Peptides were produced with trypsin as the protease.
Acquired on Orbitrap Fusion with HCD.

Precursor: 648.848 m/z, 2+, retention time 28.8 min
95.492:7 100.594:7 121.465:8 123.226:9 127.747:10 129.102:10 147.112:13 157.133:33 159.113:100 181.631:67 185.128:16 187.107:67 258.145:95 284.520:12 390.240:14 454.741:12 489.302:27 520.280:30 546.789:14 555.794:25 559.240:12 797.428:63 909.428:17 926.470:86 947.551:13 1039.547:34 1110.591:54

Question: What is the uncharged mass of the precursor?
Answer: Applying (m/z − 1.00728) × 2 yields 1295.681 Da.

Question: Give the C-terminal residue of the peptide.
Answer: The residue is lysine (K).

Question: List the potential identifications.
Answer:
1) SVAIEGNHVGSVK (prob. 0.99)

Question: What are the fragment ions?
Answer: 129.102 [y1-H2O], 147.112 [y1], 157.133 [internal AI-CO], 159.113 [a2], 185.128 [internal AI], 187.107 [b2], 258.145 [b3], 390.240 [y4], 489.302 [y5], 520.280 [y10^2+], 546.789 [y11-H2O^2+], 555.794 [y11^2+], 797.428 [y8], 926.470 [y9], 1039.547 [y10], 1110.591 [y11]